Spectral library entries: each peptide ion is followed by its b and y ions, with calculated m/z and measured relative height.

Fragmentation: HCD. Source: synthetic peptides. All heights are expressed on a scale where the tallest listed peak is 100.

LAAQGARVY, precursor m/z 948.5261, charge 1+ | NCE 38
668.384: 100.0 (b7);
185.128: 84.0 (b2);
256.166: 32.0 (b3);
384.224: 30.0 (b4);
767.452: 18.0 (b8);
441.246: 17.0 (b5);
281.150: 15.0 (y2);
565.309: 13.0 (y5);
437.251: 12.0 (y3);
182.081: 7.0 (y1)

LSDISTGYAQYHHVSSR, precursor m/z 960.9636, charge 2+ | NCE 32
1492.693: 100.0 (y13);
316.150: 91.0 (b3);
1304.613: 88.0 (y11);
1084.528: 83.0 (y9);
585.310: 78.0 (y5);
722.369: 68.0 (y6);
349.183: 65.0 (y3);
1405.661: 49.0 (y12);
1013.491: 47.0 (y8);
448.251: 44.0 (y4);
885.433: 44.0 (y7);
746.850: 38.0 (y13++);
803.392: 37.0 (y14++);
1247.592: 32.0 (y10);
652.810: 26.0 (y11++);
201.123: 25.0 (b2);
703.334: 24.0 (y12++);
904.422: 21.0 (y16++);
1473.676: 19.0 (b13);
1336.617: 17.0 (b12);
175.119: 16.0 (y1);
624.299: 12.0 (y10++);
1572.744: 12.0 (b14)

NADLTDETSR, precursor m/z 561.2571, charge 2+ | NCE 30
936.427: 100.0 (y8);
708.316: 89.0 (y6);
186.087: 71.0 (b2);
821.400: 49.0 (y7);
607.268: 38.0 (y5);
301.114: 34.0 (b3);
492.241: 19.0 (y4);
363.199: 9.0 (y3);
1007.464: 7.0 (y9);
414.198: 6.0 (b4);
262.151: 4.0 (y2);
175.119: 3.0 (y1);
411.204: 3.0 (y7++);
515.246: 2.0 (b5)

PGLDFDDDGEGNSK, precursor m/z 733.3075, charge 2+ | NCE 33
155.081: 100.0 (b2);
383.193: 84.0 (b4);
1083.422: 54.0 (y10);
1198.449: 51.0 (y11);
591.273: 48.0 (y6);
936.354: 47.0 (y9);
405.209: 44.0 (y4);
268.166: 40.0 (b3);
1368.555: 39.0 (y13);
821.327: 33.0 (y8);
706.300: 29.0 (y7);
234.145: 22.0 (y2);
645.288: 21.0 (b6);
1311.534: 15.0 (y12);
875.342: 14.0 (b8);
147.113: 12.0 (y1);
348.188: 11.0 (y3);
530.261: 10.0 (b5);
760.315: 10.0 (b7);
1061.406: 6.0 (b10);
534.252: 5.0 (y5);
1232.470: 5.0 (b12);
1118.427: 4.0 (b11);
542.215: 2.0 (y10++);
932.363: 2.0 (b9);
1319.502: 2.0 (b13)

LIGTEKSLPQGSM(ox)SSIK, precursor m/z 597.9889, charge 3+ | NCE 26
783.396: 100.0 (y15++);
475.734: 16.0 (y9++);
950.461: 14.0 (y9);
227.175: 12.0 (b2);
839.938: 10.0 (y16++);
725.350: 8.0 (y7);
842.498: 5.0 (b8);
754.885: 4.0 (y14++);
639.840: 3.0 (y12++);
704.361: 3.0 (y13++);
1150.577: 3.0 (y11);
729.414: 2.0 (b7);
853.408: 2.0 (y8);
1063.545: 2.0 (y10);
668.328: 1.0 (y6)

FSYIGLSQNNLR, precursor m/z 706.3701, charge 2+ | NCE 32
901.485: 100.0 (y8);
731.379: 44.0 (y6);
1014.569: 23.0 (y9);
844.464: 16.0 (y7);
398.171: 15.0 (b3);
235.108: 14.0 (b2);
644.347: 10.0 (y5);
175.119: 9.0 (y1);
516.289: 9.0 (y4);
1177.632: 6.0 (y10);
402.246: 4.0 (y3);
288.203: 3.0 (y2);
507.788: 3.0 (y9++);
568.277: 2.0 (b5);
1264.664: 2.0 (y11)

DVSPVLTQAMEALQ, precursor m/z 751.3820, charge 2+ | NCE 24
147.076: 100.0 (y1);
260.160: 36.0 (y2);
611.340: 29.0 (b6);
1242.604: 23.0 (b12);
891.424: 21.0 (y8);
498.256: 18.0 (b5);
790.376: 18.0 (y7);
302.135: 17.0 (b3);
712.388: 16.0 (b7);
1355.688: 14.0 (b13);
662.318: 13.0 (y6);
215.103: 11.0 (b2);
911.483: 11.0 (b9);
331.198: 10.0 (y3);
460.240: 9.0 (y4);
591.281: 9.0 (y5);
1004.508: 9.0 (y9);
1171.566: 9.0 (b11);
1200.629: 9.0 (y11);
840.446: 8.0 (b8);
1042.524: 7.0 (b10);
399.187: 5.0 (b4);
1287.661: 1.0 (y12)

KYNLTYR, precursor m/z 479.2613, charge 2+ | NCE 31
829.420: 100.0 (y6);
666.357: 91.0 (y5);
552.314: 22.0 (y4);
439.230: 19.0 (y3);
175.119: 12.0 (y1);
292.166: 6.0 (b2);
338.182: 5.0 (y2);
406.208: 2.0 (b3);
519.293: 1.0 (b4)

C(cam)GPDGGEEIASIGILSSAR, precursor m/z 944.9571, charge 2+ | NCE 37
974.563: 100.0 (y10);
703.410: 60.0 (y7);
903.526: 58.0 (y9);
1087.647: 51.0 (y11);
1216.690: 46.0 (y12);
175.119: 34.0 (y1);
533.304: 30.0 (y5);
1459.775: 29.0 (y15);
218.059: 23.0 (b2);
1402.754: 23.0 (y14);
420.220: 20.0 (y4);
816.494: 20.0 (y8);
1345.732: 20.0 (y13);
430.139: 12.0 (b4);
333.188: 11.0 (y3);
315.112: 10.0 (b3);
1574.802: 9.0 (y16);
673.225: 7.0 (b7);
802.267: 7.0 (b8);
246.156: 6.0 (y2);
544.182: 4.0 (b6);
646.388: 4.0 (y6);
1671.855: 4.0 (y17)

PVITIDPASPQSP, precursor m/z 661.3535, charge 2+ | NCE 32
116.071: 100.0 (y1);
203.103: 92.0 (y2);
639.371: 63.0 (b6);
197.128: 57.0 (b2);
894.493: 54.0 (b9);
428.214: 40.0 (y4);
310.213: 38.0 (b3);
411.260: 27.0 (b4);
524.344: 11.0 (b5);
807.461: 10.0 (b8);
1119.604: 8.0 (b11);
331.161: 7.0 (y3)

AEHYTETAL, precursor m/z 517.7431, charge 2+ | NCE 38
338.146: 100.0 (b3);
132.102: 82.0 (y1);
501.209: 35.0 (b4);
203.139: 25.0 (y2);
602.257: 25.0 (b5);
731.299: 17.0 (b6);
832.347: 8.0 (b7);
366.153: 5.0 (b6++);
201.087: 2.0 (b2);
903.384: 2.0 (b8);
416.677: 1.0 (b7++)